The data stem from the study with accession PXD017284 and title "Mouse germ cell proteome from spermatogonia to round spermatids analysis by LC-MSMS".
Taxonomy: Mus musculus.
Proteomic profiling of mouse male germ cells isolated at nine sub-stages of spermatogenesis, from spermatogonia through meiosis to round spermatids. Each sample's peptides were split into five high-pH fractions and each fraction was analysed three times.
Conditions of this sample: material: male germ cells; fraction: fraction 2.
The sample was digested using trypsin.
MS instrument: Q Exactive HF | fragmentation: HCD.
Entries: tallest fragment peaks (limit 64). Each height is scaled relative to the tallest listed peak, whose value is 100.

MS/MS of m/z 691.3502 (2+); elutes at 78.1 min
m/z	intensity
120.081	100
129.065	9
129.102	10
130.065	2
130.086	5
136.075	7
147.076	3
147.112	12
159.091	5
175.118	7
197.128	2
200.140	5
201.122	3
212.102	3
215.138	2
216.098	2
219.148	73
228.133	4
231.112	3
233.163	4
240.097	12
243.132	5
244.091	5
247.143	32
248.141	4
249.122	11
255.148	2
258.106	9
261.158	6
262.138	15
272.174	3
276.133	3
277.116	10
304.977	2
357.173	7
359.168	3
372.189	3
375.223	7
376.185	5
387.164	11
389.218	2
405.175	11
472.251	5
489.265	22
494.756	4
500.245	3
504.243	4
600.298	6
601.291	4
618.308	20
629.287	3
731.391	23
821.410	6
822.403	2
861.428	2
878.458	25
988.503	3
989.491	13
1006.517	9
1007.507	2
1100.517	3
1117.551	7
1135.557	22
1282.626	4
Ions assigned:
- y1+, 147.112
- y2+, 262.138
- y3+, 375.223
- y4+, 489.265
- y5+, 618.308
- y6+, 731.391
- y7+, 878.458
- y8+, 1006.517
- y9+, 1135.557
- y10+, 1282.626
- b2+, 247.143
- b3+, 376.185
- b4+, 504.243
- y1-H2O+, 129.102
- y1-NH3+, 130.086
- y5-H2O+, 600.298
- y7-NH3+, 861.428
- y8-H2O+, 988.503
- y8-H2O++, 494.756
- y9-H2O+, 1117.551
- a2+, 219.148
- int NL-CO, 200.140
- int LE-CO, 215.138
- int EN-CO, 216.098
- int NL, 228.133
- int FL-CO, 233.163
- int EQ-H2O, 240.097
- int LE, 243.132
- int EN, 244.091
- int FE-CO, 249.122
- int EQ, 258.106
- int FL, 261.158
- int QF, 276.133
- int FE, 277.116
- int LEN, 357.173
- int FEQ-H2O, 387.164
- int QFL, 389.218
- int FEQ, 405.175
- F immonium, 120.081
Possible sequences: {"VFEQFLENLDK": 0.99}
Mods: none
Elemental formula: C64H96N14O20
Calculated mass: 1380.6925 Da
Error: -4.8 ppm
Backbone bonds with an ion: 10 of 10
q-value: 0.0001
Observed mass: 1380.686 Da
Residues whose order the peaks leave open: none